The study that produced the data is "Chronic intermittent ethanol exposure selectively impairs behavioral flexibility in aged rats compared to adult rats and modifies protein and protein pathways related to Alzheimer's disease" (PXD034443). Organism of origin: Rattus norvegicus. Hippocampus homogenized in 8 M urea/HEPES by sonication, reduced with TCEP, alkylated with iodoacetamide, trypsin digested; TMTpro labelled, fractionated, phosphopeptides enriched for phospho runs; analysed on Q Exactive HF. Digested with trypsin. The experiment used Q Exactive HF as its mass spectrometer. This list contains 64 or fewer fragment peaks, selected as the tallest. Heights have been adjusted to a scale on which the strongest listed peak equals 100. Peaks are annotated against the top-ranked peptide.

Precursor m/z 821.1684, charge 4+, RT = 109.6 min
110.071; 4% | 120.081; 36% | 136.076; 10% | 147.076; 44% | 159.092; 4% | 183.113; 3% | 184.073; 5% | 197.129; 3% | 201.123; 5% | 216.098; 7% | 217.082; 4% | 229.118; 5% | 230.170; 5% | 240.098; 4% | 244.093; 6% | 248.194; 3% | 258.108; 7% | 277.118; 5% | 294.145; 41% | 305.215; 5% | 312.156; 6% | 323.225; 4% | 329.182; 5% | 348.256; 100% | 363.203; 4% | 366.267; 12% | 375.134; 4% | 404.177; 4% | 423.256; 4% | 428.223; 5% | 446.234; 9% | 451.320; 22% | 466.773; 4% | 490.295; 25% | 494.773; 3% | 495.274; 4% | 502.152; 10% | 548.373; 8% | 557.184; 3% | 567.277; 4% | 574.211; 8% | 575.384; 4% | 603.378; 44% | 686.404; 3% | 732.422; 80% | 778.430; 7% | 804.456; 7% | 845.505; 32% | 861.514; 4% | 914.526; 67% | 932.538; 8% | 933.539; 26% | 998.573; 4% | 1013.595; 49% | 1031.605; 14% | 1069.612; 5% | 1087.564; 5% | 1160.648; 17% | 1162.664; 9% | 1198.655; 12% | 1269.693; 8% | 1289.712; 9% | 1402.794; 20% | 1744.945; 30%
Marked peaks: 147.076 is y1 +Q; 294.145 is y2 +F; 490.295 is b2 +(+304.21)-NA; 603.378 is b3 +I; 732.422 is b4 +E; 845.505 is b5 +L; 932.538 is b6 +S; 1031.605 is b7 +V; 1160.648 is b8 +E; 277.118 is y2-NH3; 914.526 is b6-H2O; 1013.595 is b7-H2O; 575.384 is a3; 183.113 is int(LS-H2O); 201.123 is int(LS); 216.098 is int(NT); 217.082 is int(SE); 229.118 is int(VE); 240.098 is int(EQ-H2O); 244.093 is int(NE); 258.108 is int(EQ); 329.182 is int(INT); 375.134 is int(NEM); 120.081 is imm. F; 305.215 is intact tag
Hits:
* (+304.21)-NAIELSVEQLVNEMVSEDNQINTLFQ	fairly high, 90%
Formula: C135[13C]7H230N34[15N]2O50S; Share of listed intensity explained: 57%; Bonds covered: 9 of 25; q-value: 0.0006; Source protein: A-kinase anchor protein 5 (Akap5, P24587); Residues: 689-714; Precursor neutral mass: 3280.644 Da